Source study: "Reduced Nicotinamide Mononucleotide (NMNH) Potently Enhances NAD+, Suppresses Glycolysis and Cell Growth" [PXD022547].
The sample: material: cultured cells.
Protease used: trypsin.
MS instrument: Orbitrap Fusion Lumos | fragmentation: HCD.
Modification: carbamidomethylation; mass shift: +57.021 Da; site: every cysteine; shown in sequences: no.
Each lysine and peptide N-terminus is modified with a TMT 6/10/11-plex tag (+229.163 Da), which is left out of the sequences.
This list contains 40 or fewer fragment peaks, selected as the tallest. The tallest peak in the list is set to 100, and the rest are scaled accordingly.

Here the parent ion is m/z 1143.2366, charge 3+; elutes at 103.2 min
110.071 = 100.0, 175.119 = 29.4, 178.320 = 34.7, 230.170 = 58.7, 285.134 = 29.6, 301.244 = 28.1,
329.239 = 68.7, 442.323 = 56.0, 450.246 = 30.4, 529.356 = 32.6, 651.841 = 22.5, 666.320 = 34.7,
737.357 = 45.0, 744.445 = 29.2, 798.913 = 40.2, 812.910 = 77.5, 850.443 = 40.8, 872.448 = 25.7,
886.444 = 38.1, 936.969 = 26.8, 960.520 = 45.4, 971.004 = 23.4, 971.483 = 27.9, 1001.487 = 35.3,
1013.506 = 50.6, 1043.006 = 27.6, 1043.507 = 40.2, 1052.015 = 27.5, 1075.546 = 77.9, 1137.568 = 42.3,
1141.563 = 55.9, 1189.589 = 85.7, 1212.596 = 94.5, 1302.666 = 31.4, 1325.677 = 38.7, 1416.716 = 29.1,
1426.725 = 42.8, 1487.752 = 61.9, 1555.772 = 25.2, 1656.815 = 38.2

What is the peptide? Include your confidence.
- VLSTNTDDNIGGAHFTETLAQYLASEFQR [high]

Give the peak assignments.
175.12,y1+
450.25,y3+
666.32,y5+
737.36,y6+
850.44,y7+
1013.51,y8+
1141.56,y9+
1212.60,y10+
1325.68,y11+
1426.73,y12+
1555.77,y13+
1656.82,y14+
329.24,b1+
442.32,b2+
529.36,b3+
744.45,b5+
960.52,b7+
1075.55,b8+
1189.59,b9+
1302.67,b10+
1416.72,b12+
1487.75,b13+
812.91,b14++
886.44,b15++
936.97,b16++
1001.49,b17++
1052.02,b18++
1043.01,b18-H2O++
1043.51,b18-NH3++
301.24,a1+
1137.57,parent-NH3+++
285.13,int HF
110.07,imm(H)
230.17,whole tag

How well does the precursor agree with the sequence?
The error is -0.4 ppm relative to the theoretical m/z of 1143.2371.

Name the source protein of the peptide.
Heat shock 70 kDa protein 14 (HSPA14, Q0VDF9), residues 217 to 245.

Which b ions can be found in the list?
b1, b2, b3, b5, b7, b8, b9, b10, b12, b13, b14, b15, b16, b17 and b18.